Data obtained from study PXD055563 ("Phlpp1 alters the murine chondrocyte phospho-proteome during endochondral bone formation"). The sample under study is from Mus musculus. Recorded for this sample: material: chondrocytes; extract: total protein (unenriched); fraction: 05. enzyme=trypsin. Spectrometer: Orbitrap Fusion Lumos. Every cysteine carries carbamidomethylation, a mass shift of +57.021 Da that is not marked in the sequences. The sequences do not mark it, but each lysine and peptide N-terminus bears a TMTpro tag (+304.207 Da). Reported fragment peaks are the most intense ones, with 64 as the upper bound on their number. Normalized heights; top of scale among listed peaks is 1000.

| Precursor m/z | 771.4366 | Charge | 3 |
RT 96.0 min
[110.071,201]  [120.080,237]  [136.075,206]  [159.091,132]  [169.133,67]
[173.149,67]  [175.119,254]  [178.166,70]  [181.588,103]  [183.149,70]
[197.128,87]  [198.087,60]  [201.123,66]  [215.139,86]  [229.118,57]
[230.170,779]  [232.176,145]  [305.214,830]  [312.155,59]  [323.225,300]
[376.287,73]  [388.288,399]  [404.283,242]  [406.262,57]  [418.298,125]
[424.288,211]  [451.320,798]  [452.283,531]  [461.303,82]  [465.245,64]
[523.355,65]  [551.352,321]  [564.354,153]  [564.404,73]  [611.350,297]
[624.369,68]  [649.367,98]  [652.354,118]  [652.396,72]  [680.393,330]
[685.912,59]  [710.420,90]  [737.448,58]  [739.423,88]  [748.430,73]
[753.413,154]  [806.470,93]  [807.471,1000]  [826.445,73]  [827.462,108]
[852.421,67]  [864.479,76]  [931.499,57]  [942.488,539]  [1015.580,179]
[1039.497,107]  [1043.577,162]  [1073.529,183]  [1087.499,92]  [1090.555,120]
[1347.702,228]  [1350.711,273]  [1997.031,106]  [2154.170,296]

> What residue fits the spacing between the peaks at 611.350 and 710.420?
The observed gap, 99.070, agrees with the residue mass of valine (V), 99.068.

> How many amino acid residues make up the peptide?
Length: 11 residues.

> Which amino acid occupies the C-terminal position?
It is lysine (K).

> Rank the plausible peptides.
FVEFDMKPVCK (confident)

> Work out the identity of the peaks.
807.471 = y4, 305.214 = whole tag, 451.320 = y1, 942.488 = b5, 452.283 = b1, 680.393 = b3, 551.352 = b2, 611.350 = y2, 120.080 = imm F, 424.288 = a1, 1073.529 = b6, 753.413 = b7²⁺, 564.354 = int. MK, 827.462 = b4, 710.420 = y3, 197.128 = int. PV, 826.445 = int. FDMK, 652.396 = a3, 169.133 = int. PV-CO, 201.123 = int. VE-CO, 523.355 = a2, 685.912 = y6²⁺, 931.499 = b10²⁺, 229.118 = int. VE